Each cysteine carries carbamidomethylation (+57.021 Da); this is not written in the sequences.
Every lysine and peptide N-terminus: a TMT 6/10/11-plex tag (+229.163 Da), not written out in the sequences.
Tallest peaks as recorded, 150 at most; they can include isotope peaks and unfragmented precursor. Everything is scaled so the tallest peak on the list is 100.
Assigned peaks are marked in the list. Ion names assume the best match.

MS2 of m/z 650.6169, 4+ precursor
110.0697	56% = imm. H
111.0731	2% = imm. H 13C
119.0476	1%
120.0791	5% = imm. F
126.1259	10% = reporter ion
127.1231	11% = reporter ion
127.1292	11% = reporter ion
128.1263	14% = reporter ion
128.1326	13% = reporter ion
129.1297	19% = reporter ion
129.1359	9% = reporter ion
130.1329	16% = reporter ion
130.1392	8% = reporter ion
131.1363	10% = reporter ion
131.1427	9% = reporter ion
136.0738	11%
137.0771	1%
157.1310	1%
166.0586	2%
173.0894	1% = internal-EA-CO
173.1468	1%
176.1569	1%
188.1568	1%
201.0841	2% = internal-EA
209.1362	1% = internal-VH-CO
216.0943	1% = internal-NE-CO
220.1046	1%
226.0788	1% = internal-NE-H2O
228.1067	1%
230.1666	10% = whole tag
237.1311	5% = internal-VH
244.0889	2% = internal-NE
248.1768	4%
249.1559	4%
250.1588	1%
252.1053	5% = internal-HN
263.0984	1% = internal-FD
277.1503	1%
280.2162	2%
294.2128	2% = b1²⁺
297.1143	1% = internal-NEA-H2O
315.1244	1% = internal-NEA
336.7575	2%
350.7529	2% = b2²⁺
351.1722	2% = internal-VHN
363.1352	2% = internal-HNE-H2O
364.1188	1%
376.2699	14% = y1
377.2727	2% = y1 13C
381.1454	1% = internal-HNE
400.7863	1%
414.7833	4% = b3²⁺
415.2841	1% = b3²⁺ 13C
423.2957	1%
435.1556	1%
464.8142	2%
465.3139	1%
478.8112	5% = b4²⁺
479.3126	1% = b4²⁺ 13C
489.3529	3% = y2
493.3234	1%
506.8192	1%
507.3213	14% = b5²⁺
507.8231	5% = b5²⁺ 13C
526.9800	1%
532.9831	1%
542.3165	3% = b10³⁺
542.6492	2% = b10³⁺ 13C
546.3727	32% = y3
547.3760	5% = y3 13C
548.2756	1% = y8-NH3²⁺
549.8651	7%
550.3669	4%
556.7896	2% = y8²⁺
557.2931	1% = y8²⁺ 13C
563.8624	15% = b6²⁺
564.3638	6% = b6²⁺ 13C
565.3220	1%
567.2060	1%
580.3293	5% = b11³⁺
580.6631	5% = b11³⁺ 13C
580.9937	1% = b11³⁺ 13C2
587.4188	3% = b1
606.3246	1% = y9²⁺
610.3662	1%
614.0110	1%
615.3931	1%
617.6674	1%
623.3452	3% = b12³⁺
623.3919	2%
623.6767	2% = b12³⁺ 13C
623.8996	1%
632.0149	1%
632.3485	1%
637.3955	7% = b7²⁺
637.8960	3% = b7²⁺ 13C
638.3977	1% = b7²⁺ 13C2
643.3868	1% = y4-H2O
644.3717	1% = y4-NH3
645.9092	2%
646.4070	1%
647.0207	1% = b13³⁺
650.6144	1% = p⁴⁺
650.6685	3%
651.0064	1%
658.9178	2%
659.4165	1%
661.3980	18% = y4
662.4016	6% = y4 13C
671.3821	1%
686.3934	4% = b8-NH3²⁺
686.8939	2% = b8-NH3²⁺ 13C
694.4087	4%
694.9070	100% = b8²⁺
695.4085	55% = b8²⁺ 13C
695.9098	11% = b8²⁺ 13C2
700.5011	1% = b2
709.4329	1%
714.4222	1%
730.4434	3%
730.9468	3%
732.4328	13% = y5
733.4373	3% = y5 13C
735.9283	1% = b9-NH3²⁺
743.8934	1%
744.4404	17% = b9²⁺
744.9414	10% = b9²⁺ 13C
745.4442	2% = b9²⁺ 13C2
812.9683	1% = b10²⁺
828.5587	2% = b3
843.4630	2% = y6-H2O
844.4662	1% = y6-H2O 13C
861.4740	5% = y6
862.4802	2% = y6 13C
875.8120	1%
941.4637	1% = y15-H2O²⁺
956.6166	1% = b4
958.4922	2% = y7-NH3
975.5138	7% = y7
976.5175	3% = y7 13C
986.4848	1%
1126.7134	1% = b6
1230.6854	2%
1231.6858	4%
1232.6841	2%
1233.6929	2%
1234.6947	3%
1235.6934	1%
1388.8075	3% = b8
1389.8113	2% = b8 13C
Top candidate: KIQQGLFDVHNEAN(+0.98)GIK - secure, 99%
Monoisotopic mass: 2598.4738 Da | Precursor mass error: -13.6 ppm | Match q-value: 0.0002 | From protein: Ras-related protein Rab-2B (Rab2b, P59279) | Organism: Mus musculus

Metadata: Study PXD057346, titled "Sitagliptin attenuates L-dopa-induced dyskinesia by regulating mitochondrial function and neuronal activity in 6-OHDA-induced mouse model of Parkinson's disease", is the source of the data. The sample was taken from Mus musculus. Experimental condition: run type: fraction series; material: striatum; mixed conditions: vehicle + L-dopa and sitagliptin + L-dopa; fraction: fraction 09. Proteolysis was carried out with trypsin. Instrument and fragmentation method: Orbitrap Exploris 240, HCD.